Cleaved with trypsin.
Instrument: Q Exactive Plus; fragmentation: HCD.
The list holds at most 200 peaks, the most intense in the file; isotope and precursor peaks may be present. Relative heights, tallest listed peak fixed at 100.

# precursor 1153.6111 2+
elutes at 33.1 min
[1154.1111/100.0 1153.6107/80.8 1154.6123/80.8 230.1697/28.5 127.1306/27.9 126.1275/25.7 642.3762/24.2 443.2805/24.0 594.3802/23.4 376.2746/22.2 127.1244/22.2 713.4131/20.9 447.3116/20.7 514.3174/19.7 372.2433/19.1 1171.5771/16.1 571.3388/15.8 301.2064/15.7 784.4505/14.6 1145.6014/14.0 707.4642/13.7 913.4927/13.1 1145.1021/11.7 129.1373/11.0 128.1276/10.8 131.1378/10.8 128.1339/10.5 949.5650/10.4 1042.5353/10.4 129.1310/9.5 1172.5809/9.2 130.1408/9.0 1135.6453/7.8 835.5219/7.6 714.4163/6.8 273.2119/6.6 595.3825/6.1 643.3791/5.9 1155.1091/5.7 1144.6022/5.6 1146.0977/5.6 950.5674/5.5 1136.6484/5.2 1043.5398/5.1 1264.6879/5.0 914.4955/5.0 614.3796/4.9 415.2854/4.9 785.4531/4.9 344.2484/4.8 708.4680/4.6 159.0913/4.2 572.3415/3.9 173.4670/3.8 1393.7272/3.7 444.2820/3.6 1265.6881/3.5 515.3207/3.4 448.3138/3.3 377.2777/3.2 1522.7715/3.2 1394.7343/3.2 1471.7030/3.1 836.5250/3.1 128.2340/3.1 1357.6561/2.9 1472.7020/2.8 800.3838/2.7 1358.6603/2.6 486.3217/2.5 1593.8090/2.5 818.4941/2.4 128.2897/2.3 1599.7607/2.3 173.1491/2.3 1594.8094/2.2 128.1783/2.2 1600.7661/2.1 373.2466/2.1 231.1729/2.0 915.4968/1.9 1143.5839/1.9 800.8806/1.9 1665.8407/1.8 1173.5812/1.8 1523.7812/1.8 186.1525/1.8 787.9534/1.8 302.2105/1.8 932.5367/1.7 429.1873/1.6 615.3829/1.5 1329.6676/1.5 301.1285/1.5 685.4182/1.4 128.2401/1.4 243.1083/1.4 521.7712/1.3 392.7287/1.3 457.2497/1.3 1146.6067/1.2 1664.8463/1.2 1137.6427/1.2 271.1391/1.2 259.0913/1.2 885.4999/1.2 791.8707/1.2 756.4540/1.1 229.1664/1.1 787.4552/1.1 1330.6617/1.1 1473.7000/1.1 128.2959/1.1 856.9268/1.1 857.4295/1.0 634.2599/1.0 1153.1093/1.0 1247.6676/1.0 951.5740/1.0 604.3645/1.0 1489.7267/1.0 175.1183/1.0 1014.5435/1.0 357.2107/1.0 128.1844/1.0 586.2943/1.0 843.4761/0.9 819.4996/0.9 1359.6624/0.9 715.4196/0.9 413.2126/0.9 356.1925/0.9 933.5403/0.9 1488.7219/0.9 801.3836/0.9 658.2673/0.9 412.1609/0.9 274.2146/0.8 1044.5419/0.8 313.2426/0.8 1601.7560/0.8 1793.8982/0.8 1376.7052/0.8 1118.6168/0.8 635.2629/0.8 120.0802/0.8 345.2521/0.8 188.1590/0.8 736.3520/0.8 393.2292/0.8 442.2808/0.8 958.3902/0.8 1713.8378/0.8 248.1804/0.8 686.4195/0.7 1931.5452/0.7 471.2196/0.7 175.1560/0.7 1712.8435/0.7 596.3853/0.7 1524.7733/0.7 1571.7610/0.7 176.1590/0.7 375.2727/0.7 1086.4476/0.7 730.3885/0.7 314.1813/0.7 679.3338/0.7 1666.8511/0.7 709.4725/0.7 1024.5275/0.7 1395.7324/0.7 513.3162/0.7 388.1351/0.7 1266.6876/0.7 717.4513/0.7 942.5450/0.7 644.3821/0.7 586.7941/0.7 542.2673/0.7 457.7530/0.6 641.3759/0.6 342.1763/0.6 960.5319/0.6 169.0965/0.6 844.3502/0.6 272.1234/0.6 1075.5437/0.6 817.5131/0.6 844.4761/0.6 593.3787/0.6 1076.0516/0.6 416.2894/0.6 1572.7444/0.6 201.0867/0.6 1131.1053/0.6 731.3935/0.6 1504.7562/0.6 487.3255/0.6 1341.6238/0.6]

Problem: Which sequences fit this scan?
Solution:
1. [TMT6plex]-AAAAGAAAEEEWNQLFAK[TMT6plex], 0.99

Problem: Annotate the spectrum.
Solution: y1 +K[TMT6plex] (376.2746), y2 +A (447.3116), y3 +F (594.3802), y4 +L (707.4642), y5 +Q (835.5219), y6 +N (949.5650), y7 +W (1135.6453), y8 +E (1264.6879), y9 +E (1393.7272), y10 +E (1522.7715), y11 +A (1593.8090), y12 +A (1664.8463), b1 +[TMT6plex]-A (301.2064), b2 +A (372.2433), b3 +A (443.2805), b4 +A (514.3174), b5 +G (571.3388), b6 +A (642.3762), b7 +A (713.4131), b8 +A (784.4505), b9 +E (913.4927), b10 +E (1042.5353), b11 +E (1171.5771), b12 +W (1357.6561), b13 +N (1471.7030), b14 +Q (1599.7607), b15 +L (1712.8435), y5-NH3 (818.4941), y6-NH3 (932.5367), y7-NH3 (1118.6168), y8-NH3 (1247.6676), y9-NH3 (1376.7052), y10-H2O (1504.7562), b10-H2O (1024.5275), a1 (273.2119), a2 (344.2484), a3 (415.2854), a4 (486.3217), a6 (614.3796), a7 (685.4182), a8 (756.4540), a9 (885.4999), a10 (1014.5435), a11 (1143.5839), a12 (1329.6676), a14 (1571.7610), precursor-H2O++ (1144.6022), precursor-NH3++ (1145.1021), precursor++ (1153.6107), int. AE (201.0867), int. NQ (243.1083), int. EE (259.0913), int. AAAG (271.1391), int. AAE (272.1234), int. WN (301.1285), int. NQL (356.1925), int. EEE (388.1351), int. WNQ (429.1873), int. WNQL (542.2673), imm(F) (120.0802), imm(W) (159.0913), whole tag (230.1697), tag reporter (126.1275), tag reporter (127.1244), tag reporter (127.1306), tag reporter (128.1276), tag reporter (128.1339), tag reporter (129.1310), tag reporter (129.1373), tag reporter (130.1408), tag reporter (131.1378), whole tag 13C (231.1729), a1 13C (274.2146), b1 13C (302.2105), a2 13C (345.2521), b2 13C (373.2466), y1 13C (377.2777), a3 13C (416.2894), b3 13C (444.2820), y2 13C (448.3138), a4 13C (487.3255), b4 13C (515.3207), b5 13C (572.3415), y3 13C (595.3825), y3 13C2 (596.3853), a6 13C (615.3829), b6 13C (643.3791), b6 13C2 (644.3821), a7 13C (686.4195), y4 13C (708.4680), y4 13C2 (709.4725), b7 13C (714.4163), b7 13C2 (715.4196), b8 13C (785.4531), y5-NH3 13C (819.4996), y5 13C (836.5250), b9 13C (914.4955), b9 13C2 (915.4968), y6-NH3 13C (933.5403), y6 13C (950.5674), y6 13C2 (951.5740), b10 13C (1043.5398), b10 13C2 (1044.5419), y7 13C (1136.6484), y7 13C2 (1137.6427), precursor-NH3++ 13C (1145.6014), precursor-NH3++ 13C2 (1146.0977), precursor-NH3++ 13C3 (1146.6067), precursor++ 13C (1154.1111), precursor++ 13C2 (1154.6123), precursor++ 13C3 (1155.1091), b11 13C (1172.5809), b11 13C2 (1173.5812), y8 13C (1265.6881), y8 13C2 (1266.6876), a12 13C (1330.6617), b12 13C (1358.6603), b12 13C2 (1359.6624), y9 13C (1394.7343), y9 13C2 (1395.7324), b13 13C (1472.7020), b13 13C2 (1473.7000), y10 13C (1523.7812), y10 13C2 (1524.7733), y11 13C (1594.8094), b14 13C (1600.7661), b14 13C2 (1601.7560), y12 13C (1665.8407), y12 13C2 (1666.8511), b15 13C (1713.8378)

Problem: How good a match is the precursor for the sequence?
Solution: We calculate m/z 1153.6127, so the error is -1.4 ppm.